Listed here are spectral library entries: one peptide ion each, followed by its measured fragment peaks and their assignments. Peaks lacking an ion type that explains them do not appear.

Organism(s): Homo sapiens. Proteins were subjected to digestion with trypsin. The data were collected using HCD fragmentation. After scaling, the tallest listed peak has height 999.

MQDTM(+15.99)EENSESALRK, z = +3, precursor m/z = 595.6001
1162.573: 152 y10
1033.528: 131 y9
904.491: 313 y8
887.455: 106 y8-NH3
827.375: 281 y14(2+)
818.865: 437 y14-NH3(2+)
818.372: 101 y14-H2O(2+)
795.372: 142 y14-CH4SO(2+)
790.444: 263 y7
763.345: 999 y13(2+)
754.835: 194 y13-NH3(2+)
754.335: 129 y13-H2O(2+)
731.346: 432 y13-CH4SO(2+)
705.832: 303 y12(2+)
703.415: 257 y6
673.836: 174 y12-CH4SO(2+)
655.310: 145 y11(2+)
646.800: 49 y11-NH3(2+)
623.309: 93 y11-CH4SO(2+)
623.214: 48 b5
589.930: 120 precursor-NH3(3+)
574.367: 636 y5
493.161: 42 DTM(+15.99)E internal
487.337: 153 y4
452.747: 96 y8(2+)
416.300: 101 y3
375.135: 142 b3
303.215: 130 y2
287.688: 87 y5(2+)
277.085: 42 M(+15.99)E internal
260.107: 441 b2
244.093: 121 QD internal
243.081: 233 b2-NH3
217.083: 44 DT internal
Chance of being right: 99%

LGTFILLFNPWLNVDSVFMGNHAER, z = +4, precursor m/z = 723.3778
1475.676: 127 y13
1262.564: 414 y11
1147.535: 263 y10
1060.505: 166 y9
1019.596: 92 b9
1002.579: 126 b9-NH3
1001.586: 88 b9-H2O
961.434: 999 y8
936.451: 333 y16(2+)
927.935: 108 y16-NH3(2+)
887.923: 118 y15(2+)
887.543: 97 b8-H2O
814.365: 567 y7
794.884: 402 y14(2+)
758.488: 81 b7
740.473: 146 b7-H2O
738.340: 320 y13(2+)
683.325: 760 y6
681.317: 152 y12(2+)
645.399: 219 b6
631.786: 255 y11(2+)
627.390: 297 b6-H2O
624.636: 243 y16(3+)
610.337: 93 PWLNV internal
574.271: 159 y10(2+)
532.316: 216 b5
514.305: 221 b5-H2O
512.260: 176 y4
511.267: 148 NPWL internal
504.320: 145 a5
488.288: 90 LLFN internal
481.221: 207 y8(2+)
419.230: 180 b4
401.220: 135 b4-H2O
397.227: 113 PWL internal
391.235: 110 a4
375.203: 240 y3
374.248: 99 FIL internal
302.136: 91 VDS internal
284.143: 403 PW internal
262.120: 137 FN internal
261.161: 146 FI internal
256.146: 336 PW-CO internal
254.151: 103 b3-H2O
233.166: 158 FI-CO internal
228.135: 183 LN internal
227.176: 156 IL internal
214.119: 130 NV internal
199.181: 124 IL-CO internal
186.124: 204 NV-CO internal
175.120: 148 y1
159.092: 359 imm. W
120.081: 514 imm. F
Chance of being right: 99%

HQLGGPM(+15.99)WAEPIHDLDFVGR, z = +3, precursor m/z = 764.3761
1368.688: 72 y12
1333.648: 69 b12
1297.646: 79 y11
1168.615: 533 y10
1123.511: 229 b10
1077.537: 189 y19(2+)
1069.519: 158 y19-NH3(2+) isotope
1069.026: 89 y19-NH3(2+)
1059.500: 70 b10-CH4SO
1013.501: 695 y18(2+)
994.466: 71 b9
956.961: 352 y17(2+)
928.454: 36 y16(2+)
924.961: 107 y17-CH4SO(2+)
923.418: 91 b8
907.428: 129 b16(2+)
899.942: 72 y15(2+)
821.422: 237 y7
777.891: 84 y13(2+)
758.709: 270 precursor-NH3(3+)
758.375: 164 precursor-H2O(3+)
743.044: 969 precursor-CH4SO(3+)
737.349: 273 b7
735.853: 108 b13(2+)
718.689: 92 y19(3+)
706.395: 174 y6
649.331: 75 y11(2+)
640.327: 67 y11-H2O(2+)
593.306: 77 y5
584.812: 653 y10(2+)
562.255: 109 b10(2+)
497.735: 188 b9(2+)
493.256: 73 b5
479.744: 427 y8(2+)
478.280: 337 y4
462.214: 139 b8(2+)
436.229: 66 b4
387.168: 37 WAE internal
379.211: 168 b3
369.175: 40 b7(2+)
361.201: 155 b3-H2O
266.126: 999 b2
249.099: 281 b2-NH3
248.115: 94 b2-H2O
232.141: 82 y2
201.088: 36 AE internal
159.092: 244 imm. W
110.072: 622 imm. H
Chance of being right: 99%

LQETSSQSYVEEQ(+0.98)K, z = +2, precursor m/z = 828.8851
1415.620: 999 y12
1397.618: 120 y12-H2O
1286.579: 722 y11
1185.533: 565 y10
1098.479: 330 y9
1011.464: 141 y8
883.400: 574 y7
796.372: 153 y6
763.842: 97 y13-NH3(2+)
633.310: 117 y5
534.242: 204 y4
371.191: 165 b3
276.154: 92 y2
258.144: 107 y2-H2O
242.149: 743 b2
229.120: 82 VE internal
225.123: 409 b2-NH3
214.155: 70 a2
Chance of being right: 99%